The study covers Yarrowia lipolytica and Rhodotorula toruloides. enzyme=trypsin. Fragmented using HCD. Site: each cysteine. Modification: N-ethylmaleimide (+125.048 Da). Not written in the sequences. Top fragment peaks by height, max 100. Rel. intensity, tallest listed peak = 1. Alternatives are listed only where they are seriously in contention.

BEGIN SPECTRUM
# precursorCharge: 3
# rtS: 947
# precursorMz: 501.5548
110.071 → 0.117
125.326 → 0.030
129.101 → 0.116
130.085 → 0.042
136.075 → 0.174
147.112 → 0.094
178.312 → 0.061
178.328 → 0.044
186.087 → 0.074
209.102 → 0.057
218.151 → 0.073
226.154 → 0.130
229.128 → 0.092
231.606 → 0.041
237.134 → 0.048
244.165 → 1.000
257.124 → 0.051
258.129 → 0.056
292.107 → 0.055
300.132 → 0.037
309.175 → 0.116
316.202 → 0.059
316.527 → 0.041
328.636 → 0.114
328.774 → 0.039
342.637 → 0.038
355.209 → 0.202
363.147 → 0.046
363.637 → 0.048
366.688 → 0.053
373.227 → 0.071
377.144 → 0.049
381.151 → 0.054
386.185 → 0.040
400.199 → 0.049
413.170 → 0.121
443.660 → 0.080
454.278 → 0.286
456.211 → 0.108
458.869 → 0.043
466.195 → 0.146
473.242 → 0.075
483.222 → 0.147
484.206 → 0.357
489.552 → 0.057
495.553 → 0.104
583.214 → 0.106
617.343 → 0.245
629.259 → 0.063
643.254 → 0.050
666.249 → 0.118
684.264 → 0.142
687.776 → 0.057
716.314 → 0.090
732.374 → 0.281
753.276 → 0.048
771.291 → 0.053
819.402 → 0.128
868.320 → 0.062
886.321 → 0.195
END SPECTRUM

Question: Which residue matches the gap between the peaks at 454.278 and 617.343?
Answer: Gap of 163.065 observed, consistent with residue mass 163.063 for tyrosine (Y).

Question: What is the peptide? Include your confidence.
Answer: AGDHSDTSDYVHAK
How sure: 99%

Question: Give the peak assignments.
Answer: 110.071 immonium H | 129.101 y1-H2O | 130.085 y1-NH3 | 136.075 immonium Y | 147.112 y1 | 209.102 internal HA | 218.151 y2 | 237.134 internal VH | 292.107 b6++ | 309.175 y5++ | 342.637 b7++ | 355.209 y3 | 363.147 b4-H2O | 366.688 y6++ | 377.144 b8-H2O++ | 381.151 b4 | 400.199 internal YVH | 443.660 b9++ | 454.278 y4 | 458.869 y12+++ | 495.553 p-H2O+++ | 583.214 b6 | 617.343 y5 | 643.254 b12++ | 666.249 b7-H2O | 684.264 b7 | 716.314 y13++ | 732.374 y6 | 753.276 b8-H2O | 771.291 b8 | 819.402 y7 | 868.320 b9-H2O | 886.321 b9